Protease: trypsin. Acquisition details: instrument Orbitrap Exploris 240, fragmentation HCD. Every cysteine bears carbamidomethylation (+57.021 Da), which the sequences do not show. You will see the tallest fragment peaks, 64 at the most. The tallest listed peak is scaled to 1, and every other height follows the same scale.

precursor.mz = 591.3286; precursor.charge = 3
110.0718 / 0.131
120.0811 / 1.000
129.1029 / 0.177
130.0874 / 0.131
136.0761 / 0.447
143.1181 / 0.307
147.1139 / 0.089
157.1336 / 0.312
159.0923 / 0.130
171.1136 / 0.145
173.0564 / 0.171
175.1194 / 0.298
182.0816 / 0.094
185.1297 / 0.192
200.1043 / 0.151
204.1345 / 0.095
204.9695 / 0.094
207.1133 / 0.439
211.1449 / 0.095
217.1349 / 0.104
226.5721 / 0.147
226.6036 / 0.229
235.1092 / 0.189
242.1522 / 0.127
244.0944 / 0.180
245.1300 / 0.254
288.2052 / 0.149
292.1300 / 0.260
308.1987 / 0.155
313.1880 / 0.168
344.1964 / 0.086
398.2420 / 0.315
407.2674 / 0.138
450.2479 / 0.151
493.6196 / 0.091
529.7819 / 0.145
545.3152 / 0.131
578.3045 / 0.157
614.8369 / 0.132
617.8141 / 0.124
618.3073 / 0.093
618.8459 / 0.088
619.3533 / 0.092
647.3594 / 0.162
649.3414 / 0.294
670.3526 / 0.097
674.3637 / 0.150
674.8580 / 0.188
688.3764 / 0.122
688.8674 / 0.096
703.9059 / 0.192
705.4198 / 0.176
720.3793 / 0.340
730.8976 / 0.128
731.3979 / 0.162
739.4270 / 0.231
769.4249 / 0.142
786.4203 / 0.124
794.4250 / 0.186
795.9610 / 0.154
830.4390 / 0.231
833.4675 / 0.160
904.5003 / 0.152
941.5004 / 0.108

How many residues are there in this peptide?
18 amino acid residues.

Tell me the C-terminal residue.
Arginine, written R.

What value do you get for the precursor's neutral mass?
Using (m/z − 1.00728) × 3, the mass is 1770.964 Da.

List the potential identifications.
AYGAPPIVVALAAQGAFR
Probability: 90%

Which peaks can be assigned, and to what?
120.0811 [imm. F] | 136.0761 [imm. Y] | 207.1133 [a2] | 720.3793 [y7] | 175.1194 [y1] | 649.3414 [y6] | 292.1300 [b3] | 235.1092 [b2] | 705.4198 [y14(2+)] | 833.4675 [y8] | 578.3045 [y5] | 308.1987 [int. PPI] | 904.5003 [y9] | 450.2479 [y4] | 769.4249 [b8] | 407.2674 [int. PPIV] | 670.3526 [b7]

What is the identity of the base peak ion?
It is imm. F at m/z 120.0811: the immonium ion of phenylalanine.

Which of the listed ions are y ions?
y1, y4, y5, y6, y7, y8, y9 and y14.